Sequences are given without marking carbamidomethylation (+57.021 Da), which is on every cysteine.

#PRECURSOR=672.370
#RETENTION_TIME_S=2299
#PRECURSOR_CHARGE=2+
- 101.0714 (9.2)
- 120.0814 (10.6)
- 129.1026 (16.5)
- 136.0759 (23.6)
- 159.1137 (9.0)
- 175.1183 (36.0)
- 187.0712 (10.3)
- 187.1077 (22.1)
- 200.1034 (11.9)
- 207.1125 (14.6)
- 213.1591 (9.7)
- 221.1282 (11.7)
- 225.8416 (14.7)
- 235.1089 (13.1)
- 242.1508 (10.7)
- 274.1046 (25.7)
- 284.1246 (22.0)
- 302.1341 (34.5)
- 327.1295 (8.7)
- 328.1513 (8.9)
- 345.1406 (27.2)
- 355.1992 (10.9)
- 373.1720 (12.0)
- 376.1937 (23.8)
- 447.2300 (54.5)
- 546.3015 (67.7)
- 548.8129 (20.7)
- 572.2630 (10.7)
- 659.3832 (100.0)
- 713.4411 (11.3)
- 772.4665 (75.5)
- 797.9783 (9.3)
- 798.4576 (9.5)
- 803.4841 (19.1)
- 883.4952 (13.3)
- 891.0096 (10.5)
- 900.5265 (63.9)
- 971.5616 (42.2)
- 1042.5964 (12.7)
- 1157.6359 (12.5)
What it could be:
- VSDAAQILVASNR: 0.99
Modified residues: none
Molecular formula: C56H98N18O20
Calculated monoisotopic mass: 1342.7205 Da
Intensity explained: 77%
Backbone bonds with an ion: 10 of 12
Protein match: Trehalose-6-phosphate synthase (OGH68_16450, A0ABY6I7E3)
Residues: 2-14
Organism: Streptomyces peucetius
Measured neutral mass: 1342.725 Da
Peak annotations: 659.3832 -> y6, 772.4665 -> y7, 546.3015 -> y5, 900.5265 -> y8, 447.2300 -> y4, 971.5616 -> y9, 175.1183 -> y1, 302.1341 -> b3, 345.1406 -> internal SDAA, 274.1046 -> internal SDA, 376.1937 -> y3, 187.1077 -> b2, 284.1246 -> b3-H2O, 883.4952 -> y8-NH3, 1042.5964 -> y10, 1157.6359 -> y11, 373.1720 -> b4, 200.1034 -> internal AQ, 572.2630 -> b6, 242.1508 -> internal QI, 187.0712 -> internal DA, 213.1591 -> internal LV, 101.0714 -> immonium Q, 159.1137 -> a2

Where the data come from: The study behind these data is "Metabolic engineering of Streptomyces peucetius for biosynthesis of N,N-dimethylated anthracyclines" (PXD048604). Sample source (organism): Streptomyces peucetius subsp. caesius. Proteins were proteolysed with trypsin. MS/MS on Q Exactive HF, fragmentation by HCD.